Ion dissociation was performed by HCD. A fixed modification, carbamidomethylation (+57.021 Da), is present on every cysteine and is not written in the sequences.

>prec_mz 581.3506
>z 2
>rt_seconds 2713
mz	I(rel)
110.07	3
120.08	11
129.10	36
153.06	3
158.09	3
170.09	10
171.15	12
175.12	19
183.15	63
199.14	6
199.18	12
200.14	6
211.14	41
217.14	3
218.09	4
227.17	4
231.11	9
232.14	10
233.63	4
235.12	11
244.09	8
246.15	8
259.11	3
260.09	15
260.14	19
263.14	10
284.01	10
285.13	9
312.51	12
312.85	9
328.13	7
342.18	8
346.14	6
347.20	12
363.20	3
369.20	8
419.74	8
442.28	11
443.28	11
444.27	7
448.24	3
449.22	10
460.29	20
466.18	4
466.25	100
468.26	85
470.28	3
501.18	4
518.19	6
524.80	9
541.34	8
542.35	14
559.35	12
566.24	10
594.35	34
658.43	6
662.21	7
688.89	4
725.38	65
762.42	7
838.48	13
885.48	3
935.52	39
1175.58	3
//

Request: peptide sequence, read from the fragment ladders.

The precursor sits at m/z 581.3506 with charge 2+, so the neutral mass is 1160.687 Da.

In the y series, reading runs from the C-terminus and begins at water plus a proton (19.018):
y1 175.12: +156.10 = R
y2 232.14: +57.02 = G
y3 369.20: +137.06 = H
y4 466.25: +97.05 = P
y5 594.35: +128.10 = K
y6 725.38: +131.03 = M
y8 935.52: +210.14 = a gap that fits L/I + P (order open)
MH+ minus the last y ion: 226.17 = perhaps L/I + L/I

So far the sequence reads [226.17][210.14]MKPHGR, with masses in place of the unread parts.

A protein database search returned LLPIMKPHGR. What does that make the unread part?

The gap of 226.17 is LL, calculated 226.168.
The gap of 210.14 is PI, calculated 210.137.
Total: 1160.685 Da calculated, 1160.687 Da from the precursor.

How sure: 0.99
Labelled peaks: 110.07 -> immonium H, 158.09 -> y1-NH3, 175.12 -> y1, 183.15 -> int LP-CO, 199.18 -> a2, 211.14 -> int LP, 227.17 -> b2, 232.14 -> y2, 235.12 -> int PH, 260.14 -> int MK, 342.18 -> int PIM, 363.20 -> y6^2+, 369.20 -> y3, 419.74 -> y7^2+, 448.24 -> y4-H2O, 449.22 -> y4-NH3, 466.25 -> y4, 468.26 -> y8^2+, 470.28 -> int PIMK, 524.80 -> y9^2+, 594.35 -> y5, 725.38 -> y6, 935.52 -> y8